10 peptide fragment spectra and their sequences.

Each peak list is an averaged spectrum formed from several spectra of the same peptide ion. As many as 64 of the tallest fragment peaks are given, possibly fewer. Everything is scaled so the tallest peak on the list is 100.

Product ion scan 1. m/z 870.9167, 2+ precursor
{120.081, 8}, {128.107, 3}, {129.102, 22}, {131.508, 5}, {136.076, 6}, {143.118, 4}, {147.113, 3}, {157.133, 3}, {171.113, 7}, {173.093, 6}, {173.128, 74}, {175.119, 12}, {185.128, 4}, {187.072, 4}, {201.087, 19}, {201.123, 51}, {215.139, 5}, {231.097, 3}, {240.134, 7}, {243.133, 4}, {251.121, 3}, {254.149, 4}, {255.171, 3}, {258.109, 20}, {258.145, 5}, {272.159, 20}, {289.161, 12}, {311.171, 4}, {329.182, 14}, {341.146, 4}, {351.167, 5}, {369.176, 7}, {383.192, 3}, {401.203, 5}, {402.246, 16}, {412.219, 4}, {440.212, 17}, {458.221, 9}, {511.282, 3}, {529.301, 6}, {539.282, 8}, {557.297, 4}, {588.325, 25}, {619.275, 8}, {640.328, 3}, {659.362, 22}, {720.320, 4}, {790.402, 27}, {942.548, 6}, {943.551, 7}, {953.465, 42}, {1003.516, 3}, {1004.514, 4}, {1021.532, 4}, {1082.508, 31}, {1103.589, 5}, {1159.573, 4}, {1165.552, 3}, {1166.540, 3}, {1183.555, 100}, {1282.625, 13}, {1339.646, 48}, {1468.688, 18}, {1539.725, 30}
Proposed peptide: TVAEGVTEYMAWLN[Deamidated]R, very likely
Peak identities: [(173.128, "a2"), (201.123, "b2"), (258.109, "internal AEG"), (272.159, "b3"), (440.212, "b5-18"), (175.119, "y1"), (458.221, "b5"), (539.282, "b6-18"), (240.134, "internal GVT-18"), (136.076, "imm(Y)"), (529.301, "a6"), (258.145, "internal GVT"), (401.203, "b4"), (254.149, "b3-18"), (557.297, "b6"), (383.192, "b4-18"), (1166.540, "y9-18"), (640.328, "b7-18")]

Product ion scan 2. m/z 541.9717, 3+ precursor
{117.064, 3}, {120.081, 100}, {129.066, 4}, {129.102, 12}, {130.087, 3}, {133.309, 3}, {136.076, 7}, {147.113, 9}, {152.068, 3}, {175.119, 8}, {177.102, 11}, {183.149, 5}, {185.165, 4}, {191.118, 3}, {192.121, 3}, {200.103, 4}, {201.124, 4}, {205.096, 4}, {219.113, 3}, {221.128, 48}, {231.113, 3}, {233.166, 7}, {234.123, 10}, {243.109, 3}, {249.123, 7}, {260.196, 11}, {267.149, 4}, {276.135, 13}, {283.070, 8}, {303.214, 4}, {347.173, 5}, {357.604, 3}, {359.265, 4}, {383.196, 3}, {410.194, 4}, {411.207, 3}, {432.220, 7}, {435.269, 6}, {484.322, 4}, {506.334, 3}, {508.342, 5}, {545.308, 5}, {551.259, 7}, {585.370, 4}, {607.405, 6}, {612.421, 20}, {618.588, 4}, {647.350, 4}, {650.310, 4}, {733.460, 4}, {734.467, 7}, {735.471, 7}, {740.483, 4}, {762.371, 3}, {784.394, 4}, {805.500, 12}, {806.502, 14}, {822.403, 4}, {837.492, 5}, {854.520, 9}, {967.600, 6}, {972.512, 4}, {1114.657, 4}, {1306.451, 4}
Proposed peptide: TFNFFINQPLVRK, near certain
Peak identities: [(120.081, "imm(F)"), (221.128, "a2"), (612.421, "y5"), (129.102, "y1-18"), (147.113, "y1"), (854.520, "y7"), (249.123, "b2"), (967.600, "y8"), (837.492, "y7-17"), (303.214, "y2"), (1114.657, "y9"), (740.483, "y6"), (231.113, "b2-18"), (243.109, "internal NQ"), (130.087, "y1-17")]

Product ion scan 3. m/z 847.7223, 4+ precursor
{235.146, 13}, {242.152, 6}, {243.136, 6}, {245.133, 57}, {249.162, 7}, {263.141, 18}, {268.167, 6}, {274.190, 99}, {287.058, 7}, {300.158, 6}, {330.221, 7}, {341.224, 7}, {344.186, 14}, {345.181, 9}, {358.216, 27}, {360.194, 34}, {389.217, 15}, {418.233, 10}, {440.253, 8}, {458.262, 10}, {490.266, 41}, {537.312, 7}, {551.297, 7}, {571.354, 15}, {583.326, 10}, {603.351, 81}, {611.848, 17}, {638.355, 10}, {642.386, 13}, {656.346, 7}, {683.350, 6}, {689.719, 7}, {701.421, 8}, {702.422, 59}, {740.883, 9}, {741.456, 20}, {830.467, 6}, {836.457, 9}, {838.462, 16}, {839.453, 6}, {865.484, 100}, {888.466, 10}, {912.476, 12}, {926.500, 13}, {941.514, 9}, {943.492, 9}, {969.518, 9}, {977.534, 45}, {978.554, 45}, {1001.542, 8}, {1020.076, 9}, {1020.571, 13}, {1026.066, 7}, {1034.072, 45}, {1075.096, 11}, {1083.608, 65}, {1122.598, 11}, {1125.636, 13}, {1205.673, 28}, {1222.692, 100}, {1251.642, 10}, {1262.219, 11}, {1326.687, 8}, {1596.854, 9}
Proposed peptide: TKDIIAVNGSVQYLLSHNIVPFIYVLTDVR, near certain
Peak identities: [(865.484, "y7"), (1222.692, "y10"), (274.190, "y2"), (603.351, "y5"), (1083.608, "b20^2"), (702.422, "y6"), (245.133, "internal PF"), (977.534, "b18^2"), (1034.072, "b19^2"), (490.266, "y4"), (1205.673, "b22^2"), (358.216, "internal PFI"), (741.456, "b7"), (263.141, "internal YV"), (611.848, "y10^2"), (838.462, "b8-17"), (571.354, "b5"), (389.217, "y3"), (642.386, "b6"), (1125.636, "y9"), (235.146, "internal YV-28"), (1262.219, "b23^2"), (1075.096, "b20-17^2"), (458.262, "b4"), (345.181, "b3"), (440.253, "b4-18"), (689.719, "b19^3"), (839.453, "b8-17+i")]

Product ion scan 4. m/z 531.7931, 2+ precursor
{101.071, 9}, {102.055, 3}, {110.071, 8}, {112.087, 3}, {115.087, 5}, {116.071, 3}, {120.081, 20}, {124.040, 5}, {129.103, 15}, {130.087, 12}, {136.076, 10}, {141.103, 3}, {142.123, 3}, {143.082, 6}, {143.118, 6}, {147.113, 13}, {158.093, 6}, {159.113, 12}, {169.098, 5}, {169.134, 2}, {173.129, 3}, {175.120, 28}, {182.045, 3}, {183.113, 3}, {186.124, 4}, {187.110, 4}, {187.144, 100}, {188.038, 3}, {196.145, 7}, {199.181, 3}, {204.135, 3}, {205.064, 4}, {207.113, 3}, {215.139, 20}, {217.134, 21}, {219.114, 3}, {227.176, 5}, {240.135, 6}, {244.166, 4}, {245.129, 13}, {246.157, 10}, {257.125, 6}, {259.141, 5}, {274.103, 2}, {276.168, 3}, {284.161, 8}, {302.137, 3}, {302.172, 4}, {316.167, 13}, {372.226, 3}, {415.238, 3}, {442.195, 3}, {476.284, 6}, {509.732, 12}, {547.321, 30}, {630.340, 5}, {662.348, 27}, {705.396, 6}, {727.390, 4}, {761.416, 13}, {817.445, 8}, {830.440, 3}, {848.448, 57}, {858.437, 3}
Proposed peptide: TLSVDASLTR, near certain
Peak identities: [(187.144, "a2"), (848.448, "y8"), (547.321, "y5"), (175.120, "y1"), (662.348, "y6"), (215.139, "b2"), (761.416, "y7"), (159.113, "internal SV-28"), (284.161, "b3-18"), (158.093, "y1-17"), (476.284, "y4"), (259.141, "y2-17"), (169.098, "internal SV-18"), (187.110, "internal SV"), (302.172, "b3"), (830.440, "y8-18"), (112.087, "imm(R-17)"), (302.137, "internal SVD"), (372.226, "y3-17"), (276.168, "y2"), (274.103, "internal DAS")]

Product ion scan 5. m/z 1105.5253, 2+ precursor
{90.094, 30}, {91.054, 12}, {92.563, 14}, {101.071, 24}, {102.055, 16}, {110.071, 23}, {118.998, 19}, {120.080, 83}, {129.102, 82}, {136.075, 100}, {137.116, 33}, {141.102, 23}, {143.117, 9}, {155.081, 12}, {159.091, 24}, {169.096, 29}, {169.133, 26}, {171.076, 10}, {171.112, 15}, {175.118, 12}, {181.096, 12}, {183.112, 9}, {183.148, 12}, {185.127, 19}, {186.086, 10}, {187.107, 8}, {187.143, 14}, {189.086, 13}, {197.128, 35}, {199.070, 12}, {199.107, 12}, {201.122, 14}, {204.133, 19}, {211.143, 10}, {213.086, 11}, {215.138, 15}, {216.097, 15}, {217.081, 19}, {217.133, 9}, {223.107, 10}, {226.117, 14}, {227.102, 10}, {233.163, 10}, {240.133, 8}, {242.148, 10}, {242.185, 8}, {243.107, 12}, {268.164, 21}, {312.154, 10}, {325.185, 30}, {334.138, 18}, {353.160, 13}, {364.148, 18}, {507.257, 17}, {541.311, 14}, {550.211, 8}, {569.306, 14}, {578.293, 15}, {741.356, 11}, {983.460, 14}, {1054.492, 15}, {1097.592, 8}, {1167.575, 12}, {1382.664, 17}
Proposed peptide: TSYSEFLSQLANQYASCLKG, very likely
Peak identities: [(136.075, "imm(Y)"), (120.080, "imm(F)"), (101.071, "imm(Q)"), (204.133, "y2"), (364.148, "internal SEF"), (334.138, "b3-18"), (1382.664, "y13"), (507.257, "y5"), (102.055, "imm(E)"), (1054.492, "y10"), (578.293, "y6"), (983.460, "y9"), (189.086, "b2"), (1167.575, "y11"), (741.356, "y7"), (171.076, "b2-18"), (550.211, "b5-18"), (187.107, "y2-17")]

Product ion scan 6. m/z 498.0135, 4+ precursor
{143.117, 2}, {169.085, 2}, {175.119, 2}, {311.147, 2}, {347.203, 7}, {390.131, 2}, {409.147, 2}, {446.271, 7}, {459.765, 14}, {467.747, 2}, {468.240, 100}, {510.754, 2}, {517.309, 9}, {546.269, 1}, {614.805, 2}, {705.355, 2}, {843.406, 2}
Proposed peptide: TPTISDEVKQEMLAVATR, very likely
Peak identities: [(517.309, "y5"), (347.203, "y3"), (446.271, "y4"), (843.406, "b8"), (175.119, "y1"), (614.805, "b11^2")]

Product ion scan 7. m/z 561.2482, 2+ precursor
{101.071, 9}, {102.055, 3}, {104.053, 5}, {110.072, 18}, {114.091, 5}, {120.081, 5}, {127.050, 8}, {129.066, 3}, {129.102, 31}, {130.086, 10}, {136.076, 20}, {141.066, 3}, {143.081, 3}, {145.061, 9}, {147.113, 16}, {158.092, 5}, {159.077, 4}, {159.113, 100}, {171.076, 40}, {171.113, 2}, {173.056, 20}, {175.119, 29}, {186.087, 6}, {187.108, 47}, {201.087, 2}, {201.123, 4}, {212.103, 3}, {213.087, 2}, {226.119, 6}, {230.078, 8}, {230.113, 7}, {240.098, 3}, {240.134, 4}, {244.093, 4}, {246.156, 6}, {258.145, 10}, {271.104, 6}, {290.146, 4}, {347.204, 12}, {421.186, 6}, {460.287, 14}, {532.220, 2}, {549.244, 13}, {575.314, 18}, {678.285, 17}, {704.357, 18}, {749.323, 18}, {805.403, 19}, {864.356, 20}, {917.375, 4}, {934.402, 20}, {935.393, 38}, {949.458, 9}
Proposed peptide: SVAN[Deamidated]AEQMDR, near certain
Peak identities: [(159.113, "a2"), (187.108, "b2"), (935.393, "y8"), (175.119, "y1"), (864.356, "y7"), (749.323, "y6"), (678.285, "y5"), (549.244, "y4"), (258.145, "b3"), (101.071, "imm(Q)"), (421.186, "y3"), (104.053, "imm(M)"), (158.092, "y1-17"), (240.134, "b3-18"), (290.146, "y2"), (917.375, "y8-18"), (102.055, "imm(E)"), (201.087, "internal AE"), (171.113, "internal VA"), (532.220, "y4-17")]

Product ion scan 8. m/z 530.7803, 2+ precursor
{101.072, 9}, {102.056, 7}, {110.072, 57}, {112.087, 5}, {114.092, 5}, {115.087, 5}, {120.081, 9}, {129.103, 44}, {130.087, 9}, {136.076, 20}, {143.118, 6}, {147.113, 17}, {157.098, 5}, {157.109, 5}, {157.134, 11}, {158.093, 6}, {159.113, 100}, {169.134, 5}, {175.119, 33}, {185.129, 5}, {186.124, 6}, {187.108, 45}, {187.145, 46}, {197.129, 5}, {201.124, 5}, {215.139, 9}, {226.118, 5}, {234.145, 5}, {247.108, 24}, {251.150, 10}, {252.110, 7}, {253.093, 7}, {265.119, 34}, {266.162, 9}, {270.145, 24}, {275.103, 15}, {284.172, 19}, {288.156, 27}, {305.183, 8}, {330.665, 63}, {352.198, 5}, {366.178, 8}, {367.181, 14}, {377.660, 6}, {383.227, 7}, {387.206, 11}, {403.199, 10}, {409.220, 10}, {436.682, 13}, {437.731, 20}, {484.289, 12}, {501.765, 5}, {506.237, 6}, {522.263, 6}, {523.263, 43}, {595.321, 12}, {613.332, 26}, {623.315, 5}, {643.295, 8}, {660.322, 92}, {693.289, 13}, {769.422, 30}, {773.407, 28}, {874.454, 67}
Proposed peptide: SVTIHNSFR, near certain
Peak identities: [(159.113, "a2"), (660.322, "y5"), (874.454, "y7"), (330.665, "y5^2"), (110.072, "imm(H)"), (187.145, "internal TI-28"), (187.108, "b2"), (523.263, "y4"), (175.119, "y1"), (773.407, "y6"), (288.156, "b3"), (270.145, "b3-18"), (437.731, "y7^2"), (387.206, "y6^2"), (251.150, "internal IH"), (409.220, "y3"), (215.139, "internal TI"), (120.081, "imm(F)"), (643.295, "y5-17"), (383.227, "b4-18"), (252.110, "internal HN"), (522.263, "p-17^2"), (158.093, "y1-17"), (506.237, "y4-17"), (201.124, "internal VT"), (352.198, "internal TIH"), (197.129, "internal TI-18"), (112.087, "imm(R-17)"), (157.109, "y1-18")]

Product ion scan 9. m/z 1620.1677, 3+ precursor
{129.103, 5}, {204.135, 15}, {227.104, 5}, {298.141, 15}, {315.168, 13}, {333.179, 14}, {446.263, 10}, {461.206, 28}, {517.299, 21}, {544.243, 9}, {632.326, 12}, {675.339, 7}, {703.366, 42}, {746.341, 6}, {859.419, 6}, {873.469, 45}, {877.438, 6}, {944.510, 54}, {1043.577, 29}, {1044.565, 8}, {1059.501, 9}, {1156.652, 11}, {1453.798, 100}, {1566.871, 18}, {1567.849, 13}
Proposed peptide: TTPTFDTIEAQASYGIGLQVGQQLSESGLEGLLPEALVAGIADALEGK, very likely
Peak identities: [(1453.798, "y15"), (944.510, "y10"), (873.469, "y9"), (703.366, "y7"), (1043.577, "y11"), (461.206, "internal PTFD"), (517.299, "y5"), (1566.871, "y16"), (204.135, "y2"), (298.141, "internal PEA"), (333.179, "y3"), (1567.849, "y16+i"), (315.168, "y3-18"), (632.326, "y6"), (1156.652, "y12"), (446.263, "y4"), (1059.501, "b10-18"), (1044.565, "y11+i"), (675.339, "internal PTFDTI"), (859.419, "b8-18"), (746.341, "b7-18"), (877.438, "b8"), (129.103, "y1-18"), (227.104, "internal PE")]

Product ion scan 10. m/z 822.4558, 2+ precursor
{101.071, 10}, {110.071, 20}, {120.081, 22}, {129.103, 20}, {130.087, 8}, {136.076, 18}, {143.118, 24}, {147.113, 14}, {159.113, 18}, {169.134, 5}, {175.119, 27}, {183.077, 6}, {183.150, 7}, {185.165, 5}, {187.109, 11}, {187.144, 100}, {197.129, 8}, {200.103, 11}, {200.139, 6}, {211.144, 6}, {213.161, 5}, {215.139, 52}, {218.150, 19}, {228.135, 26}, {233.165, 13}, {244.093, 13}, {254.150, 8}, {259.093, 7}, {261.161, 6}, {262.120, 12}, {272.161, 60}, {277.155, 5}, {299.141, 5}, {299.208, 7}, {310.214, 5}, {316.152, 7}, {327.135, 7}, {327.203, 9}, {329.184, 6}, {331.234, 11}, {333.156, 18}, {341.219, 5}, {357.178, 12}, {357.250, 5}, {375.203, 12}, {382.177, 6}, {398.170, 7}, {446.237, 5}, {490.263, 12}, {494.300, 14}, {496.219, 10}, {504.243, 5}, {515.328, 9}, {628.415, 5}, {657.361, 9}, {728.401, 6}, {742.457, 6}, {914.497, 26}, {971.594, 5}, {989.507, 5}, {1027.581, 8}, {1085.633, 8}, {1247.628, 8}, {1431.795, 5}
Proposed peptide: TLGIGVIN[Deamidated]FAYYLAK, near certain
Peak identities: [(187.144, "a2"), (272.161, "b3"), (215.139, "b2"), (228.135, "internal GIG"), (120.081, "imm(F)"), (129.103, "y1-18"), (218.150, "y2"), (136.076, "imm(Y)"), (147.113, "y1"), (494.300, "y4"), (331.234, "y3"), (327.203, "internal GIGV"), (657.361, "y5"), (197.129, "b2-18"), (254.150, "b3-18"), (130.087, "y1-17"), (327.135, "internal YY"), (398.170, "internal AYY"), (200.139, "y2-18"), (382.177, "internal FAY"), (728.401, "y6"), (277.155, "internal YL"), (213.161, "internal VI"), (341.219, "internal LGIG"), (185.165, "internal VI-28"), (299.141, "internal YY-28")]

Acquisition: The origin of the sample is Escherichia coli. The data were collected using HCD fragmentation.